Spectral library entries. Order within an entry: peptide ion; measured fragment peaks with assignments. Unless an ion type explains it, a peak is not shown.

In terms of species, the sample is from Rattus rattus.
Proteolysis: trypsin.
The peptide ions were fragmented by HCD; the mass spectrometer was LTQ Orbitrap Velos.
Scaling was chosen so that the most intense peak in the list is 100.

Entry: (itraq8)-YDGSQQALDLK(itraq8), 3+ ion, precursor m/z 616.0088
101.071: 59 immonium Q
136.076: 21 immonium Y
157.133: 15 int AL-CO
185.129: 9 int AL
198.088: 10 int SQ-H2O
200.103: 8 int QA
201.123: 25 int LD-CO
216.097: 10 int SQ
229.118: 12 int LD
305.209: 33 whole tag
440.277: 19 a1
451.315: 100 y1
468.272: 81 b1
564.399: 44 y2
583.299: 99 b2
640.321: 81 b3
679.425: 32 y3
699.358: 19 a4
709.343: 54 b4-H2O
727.354: 41 b4
792.511: 13 y4
827.413: 10 a5
837.400: 16 b5-H2O
855.413: 43 b5
983.470: 20 b6
Confidence: near certain, 99%

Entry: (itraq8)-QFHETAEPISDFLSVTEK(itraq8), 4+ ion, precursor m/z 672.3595
110.071: 5 immonium H
159.113: 10 int SV-CO
183.112: 3 int IS-H2O
183.149: 18 int PI-CO
187.108: 3 int SV
201.124: 7 int IS
203.066: 4 int SD
203.103: 4 int ET-CO
211.144: 10 int PI
227.102: 3 int EP
231.098: 3 int ET
280.165: 5 int PIS-H2O
298.139: 5 int AEP
298.177: 7 int PIS
305.208: 5 whole tag
350.134: 3 int SDF
359.202: 7 b3^2
413.203: 38 int PISD
423.722: 15 b4^2
433.267: 13 b1
451.315: 43 y1
465.240: 12 b5-H2O^2
474.246: 18 b5^2
500.760: 14 b6-H2O^2
509.764: 19 b6^2
552.343: 3 a2
562.346: 6 y2-H2O
565.279: 8 b7-H2O^2
574.286: 100 b7^2
613.808: 6 b8-H2O^2
622.812: 54 b8^2
679.351: 10 b9^2
681.405: 45 y3
713.863: 5 b10-H2O^2
717.394: 11 b3
771.379: 11 b11-H2O^2
780.383: 37 b11^2
846.436: 12 b4
853.924: 4 b12^2
867.504: 16 y5
947.485: 7 b5
1018.519: 10 b6
1147.564: 46 b7
Confidence: near certain, 99%

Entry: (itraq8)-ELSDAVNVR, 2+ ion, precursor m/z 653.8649
102.055: 8 immonium E
112.087: 17 immonium R-NH3
157.108: 5 y1-H2O
158.092: 35 y1-NH3
175.119: 100 y1
257.161: 14 y2-NH3
274.104: 29 int SDA
274.187: 13 y2
285.155: 18 int AVN
298.139: 12 int LSD-H2O
305.207: 5 whole tag
316.150: 10 int LSD
371.204: 17 y3-NH3
388.230: 5 y3
406.258: 6 a1
434.252: 41 b1
547.334: 7 b2
558.336: 27 y5
749.395: 24 b4
Confidence: near certain, 99%

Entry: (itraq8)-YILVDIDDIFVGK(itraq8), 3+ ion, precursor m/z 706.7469
129.102: 3 int VG-CO
136.076: 3 immonium Y
157.097: 2 int VG
185.165: 4 int LV-CO
201.124: 36 int DI-CO
213.160: 2 int LV
215.103: 5 int VD
227.175: 3 int IL
229.118: 18 int DI
231.061: 3 int DD
305.209: 11 whole tag
328.187: 11 int LVD
344.145: 14 int DID
440.278: 18 a1
441.275: 4 int ILVD
451.315: 17 y1
459.172: 6 int DIDD
468.272: 100 b1
508.336: 77 y2
553.362: 13 a2
581.357: 85 b2
607.404: 26 y3
666.443: 8 a3
694.440: 72 b3
754.473: 15 y4
765.514: 3 a4
793.509: 23 b4
908.535: 51 b5
1021.621: 3 b6
1136.645: 3 b7
1251.673: 14 b8
Confidence: near certain, 99%

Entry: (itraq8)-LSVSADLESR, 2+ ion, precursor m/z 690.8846
102.055: 11 immonium E
112.087: 17 immonium R-NH3
158.092: 61 y1-NH3
175.119: 80 y1
244.141: 9 y2-H2O
245.124: 36 y2-NH3
256.129: 13 int SVS-H2O
262.151: 100 y2
274.103: 69 int SAD
274.139: 9 int SVS
305.208: 10 whole tag
373.172: 7 int VSAD
374.167: 6 y3-NH3
390.299: 7 a1
391.193: 7 y3
418.294: 30 b1
486.268: 5 y4-H2O
487.314: 15 b2-H2O
504.278: 43 y4
505.326: 13 b2
Confidence: near certain, 99%